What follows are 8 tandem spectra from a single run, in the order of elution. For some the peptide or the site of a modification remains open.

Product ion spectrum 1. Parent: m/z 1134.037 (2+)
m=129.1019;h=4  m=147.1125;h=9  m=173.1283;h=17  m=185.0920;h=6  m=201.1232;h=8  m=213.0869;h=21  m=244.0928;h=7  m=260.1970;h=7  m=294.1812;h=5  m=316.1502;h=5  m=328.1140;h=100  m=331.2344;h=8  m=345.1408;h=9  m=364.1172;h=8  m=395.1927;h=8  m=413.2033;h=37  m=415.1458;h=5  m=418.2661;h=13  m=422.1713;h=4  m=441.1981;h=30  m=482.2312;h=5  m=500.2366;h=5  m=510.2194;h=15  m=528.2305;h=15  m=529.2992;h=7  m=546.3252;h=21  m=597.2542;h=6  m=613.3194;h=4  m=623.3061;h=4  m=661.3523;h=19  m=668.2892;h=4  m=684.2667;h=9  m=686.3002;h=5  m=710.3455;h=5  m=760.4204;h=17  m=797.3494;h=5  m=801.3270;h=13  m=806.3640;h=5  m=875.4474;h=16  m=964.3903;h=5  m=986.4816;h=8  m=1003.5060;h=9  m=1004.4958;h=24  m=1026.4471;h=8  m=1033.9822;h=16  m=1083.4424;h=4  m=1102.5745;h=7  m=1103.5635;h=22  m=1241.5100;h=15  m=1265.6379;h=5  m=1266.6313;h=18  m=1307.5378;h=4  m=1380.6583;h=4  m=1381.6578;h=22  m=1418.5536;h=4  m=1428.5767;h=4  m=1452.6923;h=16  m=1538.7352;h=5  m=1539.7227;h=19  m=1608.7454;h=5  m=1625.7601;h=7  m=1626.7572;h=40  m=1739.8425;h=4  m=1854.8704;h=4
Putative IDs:
1. SLPDDISSADYVQ(deam)DVDQSALK | probable, 95%
Formula: C96H151N23O40 | Cleavages seen: 18 of 20
Peak labels:
m=129.1019;h=4 [y1-18]  m=147.1125;h=9 [y1]  m=173.1283;h=17 [a2]  m=185.0920;h=6 [internal PD-28]  m=201.1232;h=8 [b2]  m=213.0869;h=21 [internal PD]  m=244.0928;h=7 [internal DQ]  m=260.1970;h=7 [y2]  m=294.1812;h=5 [n/a]  m=316.1502;h=5 [internal DIS]  m=328.1140;h=100 [internal PDD]  m=331.2344;h=8 [y3]  m=345.1408;h=9 [n/a]  m=364.1172;h=8 [n/a]  m=395.1927;h=8 [b4-18]  m=413.2033;h=37 [b4]  m=415.1458;h=5 [n/a]  m=418.2661;h=13 [y4]  m=422.1713;h=4 [n/a]  m=441.1981;h=30 [internal LPDD]  m=482.2312;h=5 [n/a]  m=500.2366;h=5 [a5]  m=510.2194;h=15 [b5-18]  m=528.2305;h=15 [b5]  m=529.2992;h=7 [y5-17]  m=546.3252;h=21 [y5]  m=597.2542;h=6 [n/a]  m=613.3194;h=4 [n/a]  m=623.3061;h=4 [b6-18]  m=661.3523;h=19 [y6]  m=668.2892;h=4 [n/a]  m=684.2667;h=9 [n/a]  m=686.3002;h=5 [n/a]  m=710.3455;h=5 [b7-18]  m=760.4204;h=17 [y7]  m=797.3494;h=5 [n/a]  m=801.3270;h=13 [n/a]  m=806.3640;h=5 [n/a]  m=875.4474;h=16 [y8]  m=964.3903;h=5 [n/a]  m=986.4816;h=8 [y9-18]  m=1003.5060;h=9 [n/a]  m=1004.4958;h=24 [y9]  m=1026.4471;h=8 [n/a]  m=1033.9822;h=16 [y19(2+)]  m=1083.4424;h=4 [n/a]  m=1102.5745;h=7 [n/a]  m=1103.5635;h=22 [y10]  m=1241.5100;h=15 [n/a]  m=1265.6379;h=5 [n/a]  m=1266.6313;h=18 [y11]  m=1307.5378;h=4 [n/a]  m=1380.6583;h=4 [n/a]  m=1381.6578;h=22 [y12]  m=1418.5536;h=4 [n/a]  m=1428.5767;h=4 [n/a]  m=1452.6923;h=16 [y13]  m=1538.7352;h=5 [n/a]  m=1539.7227;h=19 [y14]  m=1608.7454;h=5 [y15-18]  m=1625.7601;h=7 [n/a]  m=1626.7572;h=40 [y15]  m=1739.8425;h=4 [y16]  m=1854.8704;h=4 [y17]

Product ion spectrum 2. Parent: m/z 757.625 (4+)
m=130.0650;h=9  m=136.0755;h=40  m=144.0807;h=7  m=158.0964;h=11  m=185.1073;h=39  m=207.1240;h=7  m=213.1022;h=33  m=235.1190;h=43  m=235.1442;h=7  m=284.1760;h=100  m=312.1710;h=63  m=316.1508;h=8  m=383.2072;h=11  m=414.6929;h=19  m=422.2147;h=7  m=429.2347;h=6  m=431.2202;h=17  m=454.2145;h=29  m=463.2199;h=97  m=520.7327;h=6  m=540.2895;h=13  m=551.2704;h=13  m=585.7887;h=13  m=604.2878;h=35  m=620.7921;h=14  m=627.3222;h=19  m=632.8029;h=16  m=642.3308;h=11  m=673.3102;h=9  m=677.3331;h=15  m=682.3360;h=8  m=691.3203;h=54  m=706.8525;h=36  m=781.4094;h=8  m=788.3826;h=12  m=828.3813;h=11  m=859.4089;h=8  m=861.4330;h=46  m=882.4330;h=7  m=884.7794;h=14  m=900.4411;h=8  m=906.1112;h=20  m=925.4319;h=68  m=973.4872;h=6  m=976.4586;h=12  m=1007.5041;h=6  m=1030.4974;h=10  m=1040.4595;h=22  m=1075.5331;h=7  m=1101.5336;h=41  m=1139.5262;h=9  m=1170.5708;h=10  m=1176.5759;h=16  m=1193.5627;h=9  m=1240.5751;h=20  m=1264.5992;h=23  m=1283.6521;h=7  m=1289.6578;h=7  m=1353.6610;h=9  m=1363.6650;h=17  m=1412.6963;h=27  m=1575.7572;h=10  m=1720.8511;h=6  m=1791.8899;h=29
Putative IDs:
1. (+26)-VWAGNARPEYLEYVITVDPHSPNM(ox)AR | favoured, 80%
Peak labels:
m=130.0650;h=9 [n/a]  m=136.0755;h=40 [immonium Y]  m=144.0807;h=7 [n/a]  m=158.0964;h=11 [n/a]  m=185.1073;h=39 [n/a]  m=207.1240;h=7 [internal PH-28]  m=213.1022;h=33 [n/a]  m=235.1190;h=43 [internal PH]  m=235.1442;h=7 [n/a]  m=284.1760;h=100 [a2]  m=312.1710;h=63 [b2]  m=316.1508;h=8 [internal TVD]  m=383.2072;h=11 [b3]  m=414.6929;h=19 [y7(2+)]  m=422.2147;h=7 [b4-18]  m=429.2347;h=6 [internal ITVD]  m=431.2202;h=17 [b8-17(2+)]  m=454.2145;h=29 [y8-18(2+)]  m=463.2199;h=97 [y8(2+)]  m=520.7327;h=6 [y9(2+)]  m=540.2895;h=13 [y5-64]  m=551.2704;h=13 [n/a]  m=585.7887;h=13 [b10(2+)]  m=604.2878;h=35 [y5]  m=620.7921;h=14 [y11(2+)]  m=627.3222;h=19 [y6-64]  m=632.8029;h=16 [n/a]  m=642.3308;h=11 [b11(2+)]  m=673.3102;h=9 [y6-18]  m=677.3331;h=15 [y12(2+)]  m=682.3360;h=8 [n/a]  m=691.3203;h=54 [y6]  m=706.8525;h=36 [b12(2+)]  m=781.4094;h=8 [b7]  m=788.3826;h=12 [b13(2+)]  m=828.3813;h=11 [y7]  m=859.4089;h=8 [n/a]  m=861.4330;h=46 [b8-17]  m=882.4330;h=7 [y23(3+)]  m=884.7794;h=14 [n/a]  m=900.4411;h=8 [n/a]  m=906.1112;h=20 [y24(3+)]  m=925.4319;h=68 [y8]  m=973.4872;h=6 [n/a]  m=976.4586;h=12 [y9-64]  m=1007.5041;h=6 [b9]  m=1030.4974;h=10 [n/a]  m=1040.4595;h=22 [y9]  m=1075.5331;h=7 [y10-64]  m=1101.5336;h=41 [n/a]  m=1139.5262;h=9 [y10]  m=1170.5708;h=10 [b10]  m=1176.5759;h=16 [y11-64]  m=1193.5627;h=9 [n/a]  m=1240.5751;h=20 [y11]  m=1264.5992;h=23 [n/a]  m=1283.6521;h=7 [b11]  m=1289.6578;h=7 [y12-64]  m=1353.6610;h=9 [y12]  m=1363.6650;h=17 [n/a]  m=1412.6963;h=27 [b12]  m=1575.7572;h=10 [b13]  m=1720.8511;h=6 [n/a]  m=1791.8899;h=29 [n/a]

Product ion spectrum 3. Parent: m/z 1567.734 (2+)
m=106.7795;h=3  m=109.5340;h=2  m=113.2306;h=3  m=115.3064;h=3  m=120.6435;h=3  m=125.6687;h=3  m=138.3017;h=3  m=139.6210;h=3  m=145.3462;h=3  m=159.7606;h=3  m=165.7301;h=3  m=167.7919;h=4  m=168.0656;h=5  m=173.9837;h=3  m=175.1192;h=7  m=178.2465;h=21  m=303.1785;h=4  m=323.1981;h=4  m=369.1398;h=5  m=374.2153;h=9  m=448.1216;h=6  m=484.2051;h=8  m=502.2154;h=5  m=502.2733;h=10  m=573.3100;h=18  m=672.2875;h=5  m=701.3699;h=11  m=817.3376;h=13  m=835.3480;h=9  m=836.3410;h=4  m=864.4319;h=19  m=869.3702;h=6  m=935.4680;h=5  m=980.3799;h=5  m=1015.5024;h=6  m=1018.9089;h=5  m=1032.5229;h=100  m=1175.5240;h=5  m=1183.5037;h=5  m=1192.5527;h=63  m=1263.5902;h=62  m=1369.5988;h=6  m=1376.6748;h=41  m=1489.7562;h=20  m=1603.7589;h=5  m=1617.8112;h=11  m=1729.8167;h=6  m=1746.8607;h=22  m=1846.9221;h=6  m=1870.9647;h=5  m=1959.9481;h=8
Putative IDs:
1. EGVTDSTYYSANVEQLLAC(cam)PAYQAQAQR as its M+1 isotope | secure, 99%
Formula: C134H205N37O48S | Cleavages seen: 16 of 27
Peak labels:
m=106.7795;h=3 [n/a]  m=109.5340;h=2 [n/a]  m=113.2306;h=3 [n/a]  m=115.3064;h=3 [n/a]  m=120.6435;h=3 [n/a]  m=125.6687;h=3 [n/a]  m=138.3017;h=3 [n/a]  m=139.6210;h=3 [n/a]  m=145.3462;h=3 [n/a]  m=159.7606;h=3 [n/a]  m=165.7301;h=3 [n/a]  m=167.7919;h=4 [n/a]  m=168.0656;h=5 [n/a]  m=173.9837;h=3 [n/a]  m=175.1192;h=7 [y1]  m=178.2465;h=21 [n/a]  m=303.1785;h=4 [y2]  m=323.1981;h=4 [n/a]  m=369.1398;h=5 [n/a]  m=374.2153;h=9 [y3]  m=448.1216;h=6 [n/a]  m=484.2051;h=8 [b5-18]  m=502.2154;h=5 [b5]  m=502.2733;h=10 [y4]  m=573.3100;h=18 [y5]  m=672.2875;h=5 [b7-18]  m=701.3699;h=11 [y6]  m=817.3376;h=13 [n/a]  m=835.3480;h=9 [b8-18]  m=836.3410;h=4 [n/a]  m=864.4319;h=19 [y7]  m=869.3702;h=6 [n/a]  m=935.4680;h=5 [y8]  m=980.3799;h=5 [n/a]  m=1015.5024;h=6 [y9-17]  m=1018.9089;h=5 [n/a]  m=1032.5229;h=100 [y9]  m=1175.5240;h=5 [y10-17]  m=1183.5037;h=5 [n/a]  m=1192.5527;h=63 [y10]  m=1263.5902;h=62 [y11]  m=1369.5988;h=6 [b13-18]  m=1376.6748;h=41 [y12]  m=1489.7562;h=20 [y13]  m=1603.7589;h=5 [n/a]  m=1617.8112;h=11 [y14]  m=1729.8167;h=6 [n/a]  m=1746.8607;h=22 [y15]  m=1846.9221;h=6 [n/a]  m=1870.9647;h=5 [n/a]  m=1959.9481;h=8 [n/a]

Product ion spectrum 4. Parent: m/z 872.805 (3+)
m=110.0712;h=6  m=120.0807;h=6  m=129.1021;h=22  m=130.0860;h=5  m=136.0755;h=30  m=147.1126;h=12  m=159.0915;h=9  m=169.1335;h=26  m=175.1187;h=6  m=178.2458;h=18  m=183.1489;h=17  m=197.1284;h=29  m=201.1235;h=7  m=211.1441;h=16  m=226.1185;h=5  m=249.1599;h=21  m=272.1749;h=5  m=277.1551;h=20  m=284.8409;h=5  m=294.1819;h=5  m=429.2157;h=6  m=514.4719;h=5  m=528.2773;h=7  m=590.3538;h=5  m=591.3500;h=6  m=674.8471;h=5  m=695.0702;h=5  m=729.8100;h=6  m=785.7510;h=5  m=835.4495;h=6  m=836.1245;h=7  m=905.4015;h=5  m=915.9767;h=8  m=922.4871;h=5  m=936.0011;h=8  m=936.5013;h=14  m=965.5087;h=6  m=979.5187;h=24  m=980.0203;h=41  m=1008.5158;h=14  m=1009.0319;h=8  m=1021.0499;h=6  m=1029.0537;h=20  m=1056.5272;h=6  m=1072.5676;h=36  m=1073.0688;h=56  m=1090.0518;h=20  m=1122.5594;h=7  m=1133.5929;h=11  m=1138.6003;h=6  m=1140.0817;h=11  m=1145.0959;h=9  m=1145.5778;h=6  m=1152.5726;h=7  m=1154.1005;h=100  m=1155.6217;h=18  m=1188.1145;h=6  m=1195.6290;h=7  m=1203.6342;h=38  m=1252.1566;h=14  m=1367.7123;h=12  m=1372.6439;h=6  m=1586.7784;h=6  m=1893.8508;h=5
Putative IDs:
1. IPVYSVSSIFRPDQIFFRPYGK | probable, 90%
Formula: C126H186N30O31 | Cleavages seen: 10 of 21 | Peptide ends: one end was not made by the enzyme
Peak labels:
m=110.0712;h=6 [n/a]  m=120.0807;h=6 [immonium F]  m=129.1021;h=22 [y1-18]  m=130.0860;h=5 [y1-17]  m=136.0755;h=30 [immonium Y]  m=147.1126;h=12 [y1]  m=159.0915;h=9 [n/a]  m=169.1335;h=26 [internal PV-28]  m=175.1187;h=6 [n/a]  m=178.2458;h=18 [n/a]  m=183.1489;h=17 [a2]  m=197.1284;h=29 [internal PV]  m=201.1235;h=7 [internal SI]  m=211.1441;h=16 [b2]  m=226.1185;h=5 [n/a]  m=249.1599;h=21 [n/a]  m=272.1749;h=5 [n/a]  m=277.1551;h=20 [n/a]  m=284.8409;h=5 [n/a]  m=294.1819;h=5 [n/a]  m=429.2157;h=6 [n/a]  m=514.4719;h=5 [n/a]  m=528.2773;h=7 [n/a]  m=590.3538;h=5 [n/a]  m=591.3500;h=6 [n/a]  m=674.8471;h=5 [n/a]  m=695.0702;h=5 [n/a]  m=729.8100;h=6 [n/a]  m=785.7510;h=5 [n/a]  m=835.4495;h=6 [n/a]  m=836.1245;h=7 [n/a]  m=905.4015;h=5 [n/a]  m=915.9767;h=8 [n/a]  m=922.4871;h=5 [n/a]  m=936.0011;h=8 [y15(2+)]  m=936.5013;h=14 [y15(2+) isotope]  m=965.5087;h=6 [n/a]  m=979.5187;h=24 [y16(2+)]  m=980.0203;h=41 [y16(2+) isotope]  m=1008.5158;h=14 [n/a]  m=1009.0319;h=8 [n/a]  m=1021.0499;h=6 [n/a]  m=1029.0537;h=20 [y17(2+)]  m=1056.5272;h=6 [n/a]  m=1072.5676;h=36 [y18(2+)]  m=1073.0688;h=56 [y18(2+) isotope]  m=1090.0518;h=20 [n/a]  m=1122.5594;h=7 [n/a]  m=1133.5929;h=11 [n/a]  m=1138.6003;h=6 [y9-17]  m=1140.0817;h=11 [n/a]  m=1145.0959;h=9 [y19-18(2+)]  m=1145.5778;h=6 [y19-17(2+)]  m=1152.5726;h=7 [n/a]  m=1154.1005;h=100 [y19(2+)]  m=1155.6217;h=18 [y9]  m=1188.1145;h=6 [n/a]  m=1195.6290;h=7 [n/a]  m=1203.6342;h=38 [y20(2+)]  m=1252.1566;h=14 [y21(2+)]  m=1367.7123;h=12 [y11]  m=1372.6439;h=6 [n/a]  m=1586.7784;h=6 [n/a]  m=1893.8508;h=5 [n/a]

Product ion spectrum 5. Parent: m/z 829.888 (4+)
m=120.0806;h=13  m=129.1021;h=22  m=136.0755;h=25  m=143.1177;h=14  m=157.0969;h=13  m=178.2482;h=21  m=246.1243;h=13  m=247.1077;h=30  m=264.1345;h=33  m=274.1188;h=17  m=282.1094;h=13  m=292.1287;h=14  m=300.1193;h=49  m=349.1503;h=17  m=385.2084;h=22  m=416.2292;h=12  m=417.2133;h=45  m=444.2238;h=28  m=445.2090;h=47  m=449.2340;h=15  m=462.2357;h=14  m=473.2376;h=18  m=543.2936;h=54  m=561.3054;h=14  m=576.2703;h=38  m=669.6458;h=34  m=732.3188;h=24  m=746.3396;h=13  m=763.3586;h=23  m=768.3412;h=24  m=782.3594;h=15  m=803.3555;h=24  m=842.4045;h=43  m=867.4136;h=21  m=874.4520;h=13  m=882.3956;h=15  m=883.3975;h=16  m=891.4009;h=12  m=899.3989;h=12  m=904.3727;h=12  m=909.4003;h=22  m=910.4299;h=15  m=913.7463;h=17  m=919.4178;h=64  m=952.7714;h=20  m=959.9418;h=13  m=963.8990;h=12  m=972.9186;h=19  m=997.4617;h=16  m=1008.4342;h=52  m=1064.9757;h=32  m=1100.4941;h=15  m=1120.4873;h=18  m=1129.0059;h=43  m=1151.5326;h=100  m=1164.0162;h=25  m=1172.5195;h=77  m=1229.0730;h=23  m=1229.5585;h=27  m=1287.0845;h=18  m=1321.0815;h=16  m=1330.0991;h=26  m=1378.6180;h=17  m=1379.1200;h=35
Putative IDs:
1. QYGLVPSDISGALAEQNIEAAPGSFGEQSNTK plus a calcium ion in place of two protons (+37.947 Da), site not determined | probable, 90%
Peak labels:
m=120.0806;h=13 [immonium F]  m=129.1021;h=22 [y1-18]  m=136.0755;h=25 [immonium Y]  m=143.1177;h=14 [n/a]  m=157.0969;h=13 [n/a]  m=178.2482;h=21 [n/a]  m=246.1243;h=13 [n/a]  m=247.1077;h=30 [n/a]  m=264.1345;h=33 [a2]  m=274.1188;h=17 [b2-18]  m=282.1094;h=13 [internal PSD-18]  m=292.1287;h=14 [b2]  m=300.1193;h=49 [internal PSD]  m=349.1503;h=17 [b3]  m=385.2084;h=22 [internal IEAA]  m=416.2292;h=12 [n/a]  m=417.2133;h=45 [n/a]  m=444.2238;h=28 [b4-18]  m=445.2090;h=47 [b4-17]  m=449.2340;h=15 [y4]  m=462.2357;h=14 [b4]  m=473.2376;h=18 [n/a]  m=543.2936;h=54 [b5-18]  m=561.3054;h=14 [b5]  m=576.2703;h=38 [y11(2+)]  m=669.6458;h=34 [n/a]  m=732.3188;h=24 [n/a]  m=746.3396;h=13 [y7-17]  m=763.3586;h=23 [y7]  m=768.3412;h=24 [n/a]  m=782.3594;h=15 [n/a]  m=803.3555;h=24 [n/a]  m=842.4045;h=43 [b8-18]  m=867.4136;h=21 [n/a]  m=874.4520;h=13 [n/a]  m=882.3956;h=15 [n/a]  m=883.3975;h=16 [n/a]  m=891.4009;h=12 [n/a]  m=899.3989;h=12 [n/a]  m=904.3727;h=12 [n/a]  m=909.4003;h=22 [n/a]  m=910.4299;h=15 [y8]  m=913.7463;h=17 [n/a]  m=919.4178;h=64 [n/a]  m=952.7714;h=20 [n/a]  m=959.9418;h=13 [n/a]  m=963.8990;h=12 [n/a]  m=972.9186;h=19 [y18(2+)]  m=997.4617;h=16 [y9]  m=1008.4342;h=52 [y19(2+)]  m=1064.9757;h=32 [y20(2+)]  m=1100.4941;h=15 [y21(2+)]  m=1120.4873;h=18 [y22-17(2+)]  m=1129.0059;h=43 [y22(2+)]  m=1151.5326;h=100 [y11]  m=1164.0162;h=25 [y23-17(2+)]  m=1172.5195;h=77 [y23(2+)]  m=1229.0730;h=23 [y24(2+)]  m=1229.5585;h=27 [n/a]  m=1287.0845;h=18 [n/a]  m=1321.0815;h=16 [y26-18(2+)]  m=1330.0991;h=26 [y26(2+)]  m=1378.6180;h=17 [y27(2+)]  m=1379.1200;h=35 [y27(2+) isotope]

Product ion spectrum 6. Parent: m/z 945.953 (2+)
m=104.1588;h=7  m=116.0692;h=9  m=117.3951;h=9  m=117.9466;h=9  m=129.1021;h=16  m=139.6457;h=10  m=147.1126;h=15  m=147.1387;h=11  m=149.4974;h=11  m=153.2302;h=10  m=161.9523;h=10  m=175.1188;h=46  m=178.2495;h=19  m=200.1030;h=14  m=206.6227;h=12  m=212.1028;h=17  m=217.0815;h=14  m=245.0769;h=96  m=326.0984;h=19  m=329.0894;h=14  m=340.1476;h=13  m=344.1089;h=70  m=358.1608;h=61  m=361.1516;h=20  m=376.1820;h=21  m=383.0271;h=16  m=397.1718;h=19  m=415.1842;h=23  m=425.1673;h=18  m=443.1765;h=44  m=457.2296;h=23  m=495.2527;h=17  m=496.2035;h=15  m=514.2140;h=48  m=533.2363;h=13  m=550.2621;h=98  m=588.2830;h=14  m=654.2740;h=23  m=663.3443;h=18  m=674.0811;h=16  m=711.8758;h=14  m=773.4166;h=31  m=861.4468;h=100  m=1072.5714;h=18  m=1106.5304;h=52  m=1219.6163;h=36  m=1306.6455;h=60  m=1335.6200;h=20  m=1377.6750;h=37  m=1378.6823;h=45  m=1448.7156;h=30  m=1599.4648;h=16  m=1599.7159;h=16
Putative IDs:
1. DEIVVDM(ox)DAIGN(deam)LLNDK | favoured, 65%
2. DEIVVDM(ox)DAIGNLLNDK as its M+1 isotope | outside chance, 20%
Deamidation and a 13C precursor both add about 1 Da.
Peak labels for the leading candidate:
m=104.1588;h=7 [n/a]  m=116.0692;h=9 [n/a]  m=117.3951;h=9 [n/a]  m=117.9466;h=9 [n/a]  m=129.1021;h=16 [y1-18]  m=139.6457;h=10 [n/a]  m=147.1126;h=15 [y1]  m=147.1387;h=11 [n/a]  m=149.4974;h=11 [n/a]  m=153.2302;h=10 [n/a]  m=161.9523;h=10 [n/a]  m=175.1188;h=46 [n/a]  m=178.2495;h=19 [n/a]  m=200.1030;h=14 [n/a]  m=206.6227;h=12 [n/a]  m=212.1028;h=17 [n/a]  m=217.0815;h=14 [a2]  m=245.0769;h=96 [b2]  m=326.0984;h=19 [n/a]  m=329.0894;h=14 [n/a]  m=340.1476;h=13 [b3-18]  m=344.1089;h=70 [n/a]  m=358.1608;h=61 [b3]  m=361.1516;h=20 [n/a]  m=376.1820;h=21 [y3]  m=383.0271;h=16 [n/a]  m=397.1718;h=19 [n/a]  m=415.1842;h=23 [n/a]  m=425.1673;h=18 [n/a]  m=443.1765;h=44 [n/a]  m=457.2296;h=23 [b4]  m=495.2527;h=17 [n/a]  m=496.2035;h=15 [n/a]  m=514.2140;h=48 [n/a]  m=533.2363;h=13 [n/a]  m=550.2621;h=98 [n/a]  m=588.2830;h=14 [n/a]  m=654.2740;h=23 [n/a]  m=663.3443;h=18 [n/a]  m=674.0811;h=16 [n/a]  m=711.8758;h=14 [n/a]  m=773.4166;h=31 [n/a]  m=861.4468;h=100 [n/a]  m=1072.5714;h=18 [n/a]  m=1106.5304;h=52 [n/a]  m=1219.6163;h=36 [n/a]  m=1306.6455;h=60 [n/a]  m=1335.6200;h=20 [y12]  m=1377.6750;h=37 [n/a]  m=1378.6823;h=45 [n/a]  m=1448.7156;h=30 [n/a]  m=1599.4648;h=16 [n/a]  m=1599.7159;h=16 [n/a]

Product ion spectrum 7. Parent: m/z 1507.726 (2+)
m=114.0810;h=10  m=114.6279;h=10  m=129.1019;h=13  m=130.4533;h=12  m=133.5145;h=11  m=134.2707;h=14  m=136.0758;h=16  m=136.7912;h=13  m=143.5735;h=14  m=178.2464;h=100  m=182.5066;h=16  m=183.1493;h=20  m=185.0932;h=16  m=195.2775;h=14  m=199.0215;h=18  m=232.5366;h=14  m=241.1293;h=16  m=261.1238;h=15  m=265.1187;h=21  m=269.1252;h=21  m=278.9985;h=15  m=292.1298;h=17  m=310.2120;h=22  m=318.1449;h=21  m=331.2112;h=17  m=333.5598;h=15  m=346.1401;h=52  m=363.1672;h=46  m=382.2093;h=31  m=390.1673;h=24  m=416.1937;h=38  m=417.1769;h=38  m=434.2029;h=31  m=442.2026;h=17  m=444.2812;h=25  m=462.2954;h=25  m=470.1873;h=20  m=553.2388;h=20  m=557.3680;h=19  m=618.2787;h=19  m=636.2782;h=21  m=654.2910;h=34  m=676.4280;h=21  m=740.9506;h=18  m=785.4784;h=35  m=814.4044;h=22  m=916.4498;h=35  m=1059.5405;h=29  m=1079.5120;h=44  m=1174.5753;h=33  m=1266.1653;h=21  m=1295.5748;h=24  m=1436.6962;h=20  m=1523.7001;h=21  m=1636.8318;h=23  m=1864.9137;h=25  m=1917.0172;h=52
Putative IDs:
1. QYAAVPYELDATGQAYVN(deam)SDNWIISPK | probable, 85%
Formula: C137H200N32O45 | Cleavages seen: 9 of 26
Peak labels:
m=114.0810;h=10 [n/a]  m=114.6279;h=10 [n/a]  m=129.1019;h=13 [y1-18]  m=130.4533;h=12 [n/a]  m=133.5145;h=11 [n/a]  m=134.2707;h=14 [n/a]  m=136.0758;h=16 [immonium Y]  m=136.7912;h=13 [n/a]  m=143.5735;h=14 [n/a]  m=178.2464;h=100 [n/a]  m=182.5066;h=16 [n/a]  m=183.1493;h=20 [n/a]  m=185.0932;h=16 [n/a]  m=195.2775;h=14 [n/a]  m=199.0215;h=18 [n/a]  m=232.5366;h=14 [n/a]  m=241.1293;h=16 [n/a]  m=261.1238;h=15 [n/a]  m=265.1187;h=21 [n/a]  m=269.1252;h=21 [n/a]  m=278.9985;h=15 [n/a]  m=292.1298;h=17 [b2]  m=310.2120;h=22 [n/a]  m=318.1449;h=21 [n/a]  m=331.2112;h=17 [n/a]  m=333.5598;h=15 [n/a]  m=346.1401;h=52 [b3-17]  m=363.1672;h=46 [b3]  m=382.2093;h=31 [n/a]  m=390.1673;h=24 [internal PYE]  m=416.1937;h=38 [b4-18]  m=417.1769;h=38 [b4-17]  m=434.2029;h=31 [b4]  m=442.2026;h=17 [n/a]  m=444.2812;h=25 [y4]  m=462.2954;h=25 [n/a]  m=470.1873;h=20 [n/a]  m=553.2388;h=20 [n/a]  m=557.3680;h=19 [y5]  m=618.2787;h=19 [internal PYELD]  m=636.2782;h=21 [n/a]  m=654.2910;h=34 [n/a]  m=676.4280;h=21 [n/a]  m=740.9506;h=18 [n/a]  m=785.4784;h=35 [n/a]  m=814.4044;h=22 [n/a]  m=916.4498;h=35 [n/a]  m=1059.5405;h=29 [y9]  m=1079.5120;h=44 [n/a]  m=1174.5753;h=33 [y10]  m=1266.1653;h=21 [n/a]  m=1295.5748;h=24 [n/a]  m=1436.6962;h=20 [y12]  m=1523.7001;h=21 [n/a]  m=1636.8318;h=23 [n/a]  m=1864.9137;h=25 [y17]  m=1917.0172;h=52 [n/a]

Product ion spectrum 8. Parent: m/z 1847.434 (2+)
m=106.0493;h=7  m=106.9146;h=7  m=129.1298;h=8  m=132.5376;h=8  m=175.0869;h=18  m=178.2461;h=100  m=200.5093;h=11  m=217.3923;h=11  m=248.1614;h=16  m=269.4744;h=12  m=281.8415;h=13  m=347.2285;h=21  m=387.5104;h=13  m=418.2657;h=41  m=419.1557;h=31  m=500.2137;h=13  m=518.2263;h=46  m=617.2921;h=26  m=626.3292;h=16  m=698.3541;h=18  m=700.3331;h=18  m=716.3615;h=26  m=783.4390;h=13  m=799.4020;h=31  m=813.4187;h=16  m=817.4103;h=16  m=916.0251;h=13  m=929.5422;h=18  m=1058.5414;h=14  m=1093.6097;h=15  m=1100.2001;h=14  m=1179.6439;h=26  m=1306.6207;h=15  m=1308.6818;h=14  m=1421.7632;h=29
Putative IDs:
1. VVTDW(ox)VTIQPNDAPETYDLVLESYGNNLIAVTK | outside chance, 35%
Peak labels:
m=106.0493;h=7 [n/a]  m=106.9146;h=7 [n/a]  m=129.1298;h=8 [n/a]  m=132.5376;h=8 [n/a]  m=175.0869;h=18 [n/a]  m=178.2461;h=100 [n/a]  m=200.5093;h=11 [n/a]  m=217.3923;h=11 [n/a]  m=248.1614;h=16 [y2]  m=269.4744;h=12 [n/a]  m=281.8415;h=13 [n/a]  m=347.2285;h=21 [y3]  m=387.5104;h=13 [n/a]  m=418.2657;h=41 [y4]  m=419.1557;h=31 [internal TDW(ox)]  m=500.2137;h=13 [n/a]  m=518.2263;h=46 [internal VTDW(ox)]  m=617.2921;h=26 [b5]  m=626.3292;h=16 [n/a]  m=698.3541;h=18 [b6-18]  m=700.3331;h=18 [n/a]  m=716.3615;h=26 [b6]  m=783.4390;h=13 [n/a]  m=799.4020;h=31 [b7-18]  m=813.4187;h=16 [n/a]  m=817.4103;h=16 [b7]  m=916.0251;h=13 [n/a]  m=929.5422;h=18 [y9]  m=1058.5414;h=14 [n/a]  m=1093.6097;h=15 [n/a]  m=1100.2001;h=14 [n/a]  m=1179.6439;h=26 [y11]  m=1306.6207;h=15 [n/a]  m=1308.6818;h=14 [y12]  m=1421.7632;h=29 [y13]

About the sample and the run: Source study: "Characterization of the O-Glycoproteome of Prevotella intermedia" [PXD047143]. Sample: Prevotella intermedia ATCC 25611 = DSM 20706. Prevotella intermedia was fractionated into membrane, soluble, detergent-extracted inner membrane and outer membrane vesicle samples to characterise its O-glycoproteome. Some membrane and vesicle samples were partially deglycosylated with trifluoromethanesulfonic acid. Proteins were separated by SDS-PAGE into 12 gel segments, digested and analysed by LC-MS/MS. Conditions of this sample: strain: ATCC 25611. Digestion: trypsin. The measurements were made on Orbitrap Fusion Lumos.